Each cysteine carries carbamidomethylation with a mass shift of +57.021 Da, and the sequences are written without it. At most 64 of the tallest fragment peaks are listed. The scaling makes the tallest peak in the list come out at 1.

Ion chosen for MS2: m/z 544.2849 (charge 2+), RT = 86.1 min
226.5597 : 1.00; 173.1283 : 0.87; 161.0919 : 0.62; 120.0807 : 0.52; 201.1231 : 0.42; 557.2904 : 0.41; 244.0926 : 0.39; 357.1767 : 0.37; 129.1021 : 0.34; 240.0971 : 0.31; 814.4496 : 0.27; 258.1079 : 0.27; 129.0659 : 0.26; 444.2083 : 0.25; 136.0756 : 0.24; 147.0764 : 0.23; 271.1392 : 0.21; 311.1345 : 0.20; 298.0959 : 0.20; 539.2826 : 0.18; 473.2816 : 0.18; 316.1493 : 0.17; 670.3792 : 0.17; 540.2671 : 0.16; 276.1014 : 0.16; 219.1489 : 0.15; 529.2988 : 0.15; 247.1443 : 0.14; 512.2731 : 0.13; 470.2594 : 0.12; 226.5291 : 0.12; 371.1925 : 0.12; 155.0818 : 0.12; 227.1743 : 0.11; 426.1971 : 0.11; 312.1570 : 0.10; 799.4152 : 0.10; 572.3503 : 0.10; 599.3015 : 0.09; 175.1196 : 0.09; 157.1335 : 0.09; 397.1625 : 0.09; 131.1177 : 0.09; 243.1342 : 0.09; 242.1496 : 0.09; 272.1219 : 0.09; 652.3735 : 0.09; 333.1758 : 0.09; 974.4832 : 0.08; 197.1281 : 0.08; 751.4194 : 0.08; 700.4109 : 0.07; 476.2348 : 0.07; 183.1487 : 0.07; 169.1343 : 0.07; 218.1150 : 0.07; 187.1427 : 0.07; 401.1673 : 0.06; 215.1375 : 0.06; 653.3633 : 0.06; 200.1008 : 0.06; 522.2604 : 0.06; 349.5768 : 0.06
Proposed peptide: SLDQLIEQAA
Estimated confidence: 0.99
Modified residues: none
Formula: C46H78N12O18
Precursor mass error: -0.4 ppm
Backbone bonds with an ion: 7 of 9
Source protein: ABC-type dipeptide transport system, periplasmic component (Ferpe_0761, H9UBI5)
Residues: 544-553
Organism: Fervidobacterium pennivorans
Precursor neutral mass: 1086.555 Da
Cleavage: one end was not made by the enzyme
Order not shown by the fragments: S1-L2
Peak labels: 161.0919 y(2)+, 173.1283 a(2)+, 201.1231 b(2)+, 271.1392 y(3)-H2O+, 272.1219 y(3)-NH3+, 316.1493 b(3)+, 357.1767 internal LDQ, 371.1925 internal IEQ, 401.1673 y(4)-NH3+, 426.1971 b(4)-H2O+, 444.2083 b(4)+, 470.2594 internal LDQL, 529.2988 a(5)+, 539.2826 b(5)-H2O+, 540.2671 b(5)-NH3+, 557.2904 b(5)+, 652.3735 b(6)-H2O+, 670.3792 b(6)+, 799.4152 b(7)+

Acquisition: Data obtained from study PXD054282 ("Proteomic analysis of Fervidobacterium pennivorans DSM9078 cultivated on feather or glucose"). Taxonomy: Fervidobacterium pennivorans DSM 9078. Sample conditions: strain: DSM 9078; genome: CP003260. Protein cleavage by trypsin. The experiment used Orbitrap Exploris 480 as its mass spectrometer.